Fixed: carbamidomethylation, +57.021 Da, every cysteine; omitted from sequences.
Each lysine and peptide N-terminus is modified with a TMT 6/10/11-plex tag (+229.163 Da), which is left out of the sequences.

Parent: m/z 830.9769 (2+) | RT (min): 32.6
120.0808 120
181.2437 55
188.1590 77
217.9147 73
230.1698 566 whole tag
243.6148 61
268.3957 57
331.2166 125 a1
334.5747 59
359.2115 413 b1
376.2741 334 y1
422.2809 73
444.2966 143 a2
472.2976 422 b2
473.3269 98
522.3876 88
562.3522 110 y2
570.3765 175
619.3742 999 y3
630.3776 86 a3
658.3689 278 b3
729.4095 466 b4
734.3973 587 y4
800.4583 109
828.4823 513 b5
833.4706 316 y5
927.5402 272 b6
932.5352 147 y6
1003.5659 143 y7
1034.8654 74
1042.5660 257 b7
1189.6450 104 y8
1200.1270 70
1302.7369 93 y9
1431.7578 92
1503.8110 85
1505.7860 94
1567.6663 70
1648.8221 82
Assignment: ELWAVVN(+0.98)GWK (99%)
PTMs: deamidation on N7
Formula: C74[13C]8H123N15[15N]2O19
Monoisotopic mass: 1659.9390 Da
Cleavages seen: 9 of 9
Measured neutral mass: 1659.939 Da

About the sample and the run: Sample origin: Gallus gallus. Conditions of this sample: strain: specific-pathogen-free chicken; material: bursa of Fabricius; fraction: 5. The digest was prepared with trypsin. Instrument = Q Exactive Plus; fragmentation = HCD.